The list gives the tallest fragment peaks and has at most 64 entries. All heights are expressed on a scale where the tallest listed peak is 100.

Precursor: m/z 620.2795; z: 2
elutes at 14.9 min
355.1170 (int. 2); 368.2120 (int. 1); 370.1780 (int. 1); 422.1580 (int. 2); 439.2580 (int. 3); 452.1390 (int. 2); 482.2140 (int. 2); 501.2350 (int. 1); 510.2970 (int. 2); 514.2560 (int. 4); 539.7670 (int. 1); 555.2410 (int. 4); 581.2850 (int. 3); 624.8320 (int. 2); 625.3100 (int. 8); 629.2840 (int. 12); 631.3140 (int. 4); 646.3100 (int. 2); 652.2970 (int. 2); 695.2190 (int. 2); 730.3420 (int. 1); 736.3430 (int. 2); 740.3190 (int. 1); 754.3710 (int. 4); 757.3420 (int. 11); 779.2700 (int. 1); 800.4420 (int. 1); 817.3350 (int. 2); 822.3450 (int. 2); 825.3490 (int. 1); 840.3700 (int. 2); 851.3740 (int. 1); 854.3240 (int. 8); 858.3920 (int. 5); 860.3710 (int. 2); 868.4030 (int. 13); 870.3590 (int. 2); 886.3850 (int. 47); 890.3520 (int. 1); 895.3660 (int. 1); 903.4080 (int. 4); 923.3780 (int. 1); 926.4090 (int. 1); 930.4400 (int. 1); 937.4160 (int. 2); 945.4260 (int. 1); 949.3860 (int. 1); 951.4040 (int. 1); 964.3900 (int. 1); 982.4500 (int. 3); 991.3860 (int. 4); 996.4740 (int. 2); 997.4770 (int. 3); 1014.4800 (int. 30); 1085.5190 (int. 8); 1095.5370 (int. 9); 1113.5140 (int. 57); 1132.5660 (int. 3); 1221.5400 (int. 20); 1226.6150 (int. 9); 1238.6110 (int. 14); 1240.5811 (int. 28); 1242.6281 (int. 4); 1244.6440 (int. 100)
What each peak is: 368.2120: y3 +HVL, 439.2580: y4 +A, 510.2970: y5 +A, 625.3100: y6 +D, 754.3710: y7 +E, 868.4030: y8 +N, 982.4500: y9 +N, 736.3430: y7-H2O, 851.3740: y8-NH3, 355.1170: b3-NH3, 854.3240: b8-H2O, 991.3860: b9-H2O
Putative IDs:
1. QENNEDAAHVL - probable
Mods: none | Chemical formula: C50H78N16O21 | Theoretical neutral mass: 1238.5527 Da | Error: -6.7 ppm | Backbone bonds with an ion: 7 of 10 | From protein: Dual serine/threonine and tyrosine protein kinase (DSTYK, Q6XUX3) | Location: 195-205 | Protein's organism: Homo sapiens

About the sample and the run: The sample derives from Homo sapiens. Recorded for this sample: material: pleural effusion cells; clinical group: epithelioid malignant pleural mesothelioma; extract: HLA class I peptides (W6/32 immunoprecipitation). Digestion protocol: none (no protease). Data were collected on Bruker Daltonics timsTOF series.